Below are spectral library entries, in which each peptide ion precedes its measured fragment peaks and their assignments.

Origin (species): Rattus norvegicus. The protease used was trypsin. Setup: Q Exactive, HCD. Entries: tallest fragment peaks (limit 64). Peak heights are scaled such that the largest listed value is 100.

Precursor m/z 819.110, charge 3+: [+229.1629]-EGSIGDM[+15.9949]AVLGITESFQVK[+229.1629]
```
119.89 [2]
120.79 [2]
134.29 [2]
155.30 [3]
178.22 [21]
178.23 [100]
188.46 [3]
193.01 [3]
199.73 [4]
203.65 [3]
228.14 [3]
230.17 [19] tag ion
248.44 [4]
289.80 [4]
355.35 [4]
376.27 [33] y1
468.22 [18]
475.34 [19] y2
503.74 [14]
507.43 [4]
600.59 [4]
603.40 [12] y3
616.35 [12] b4
655.67 [4]
673.37 [6] b5
709.52 [4]
750.47 [7] y4
788.40 [32] b6
837.50 [8] y5
844.83 [4]
966.55 [4] y6
1004.57 [4]
1006.47 [33] b8
1067.59 [16] y7
1105.54 [7] b9
1237.70 [5] y9
1873.40 [5]
```
Estimated confidence: 99%